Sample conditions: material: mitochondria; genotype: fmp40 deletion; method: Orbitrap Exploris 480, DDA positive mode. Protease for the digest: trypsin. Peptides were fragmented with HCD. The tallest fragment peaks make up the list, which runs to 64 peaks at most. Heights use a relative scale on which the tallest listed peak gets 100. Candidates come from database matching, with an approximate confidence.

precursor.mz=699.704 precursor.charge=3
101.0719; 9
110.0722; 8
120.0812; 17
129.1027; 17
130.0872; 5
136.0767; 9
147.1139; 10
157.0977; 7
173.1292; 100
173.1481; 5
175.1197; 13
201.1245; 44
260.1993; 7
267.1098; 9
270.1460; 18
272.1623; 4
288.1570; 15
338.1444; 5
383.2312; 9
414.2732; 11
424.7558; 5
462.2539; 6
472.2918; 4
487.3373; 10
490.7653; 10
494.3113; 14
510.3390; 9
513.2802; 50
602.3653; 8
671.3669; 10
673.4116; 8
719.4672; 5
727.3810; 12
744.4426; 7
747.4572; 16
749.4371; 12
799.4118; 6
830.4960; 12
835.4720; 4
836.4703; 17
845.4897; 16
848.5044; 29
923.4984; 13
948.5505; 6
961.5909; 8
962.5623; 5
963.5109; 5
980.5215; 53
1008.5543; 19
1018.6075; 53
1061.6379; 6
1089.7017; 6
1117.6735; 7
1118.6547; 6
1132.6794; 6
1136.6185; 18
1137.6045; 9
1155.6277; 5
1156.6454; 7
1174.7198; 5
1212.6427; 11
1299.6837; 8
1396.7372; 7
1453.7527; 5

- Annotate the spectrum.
  147.1139 y1
260.1993 y2
510.3390 y4
673.4116 y5
744.4426 y6
845.4897 y7
1008.5543 y8
1155.6277 y9
1212.6427 y10
1299.6837 y11
1396.7372 y12
1453.7527 y13
727.3810 y13++
799.4118 y15++
201.1245 b2
288.1570 b3
129.1027 y1-H2O
130.0872 y1-NH3
1137.6045 y9-H2O
270.1460 b3-H2O
383.2312 b4-H2O
173.1292 a2
157.0977 internal VG
110.0722 imm. H
120.0812 imm. F
136.0767 imm. Y

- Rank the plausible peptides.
  TVSIVGSGPSGFYTAYHLLK
Assignment confidence: 0.90
Other contenders: none in contention

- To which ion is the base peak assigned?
  m/z 173.1292 represents a2, namely the first 2 residues (TV), charge 1+, minus CO.

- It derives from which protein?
  Probable NADPH:adrenodoxin oxidoreductase, mitochondrial (ARH1, P48360), residues 17 to 36.

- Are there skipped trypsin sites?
  Zero.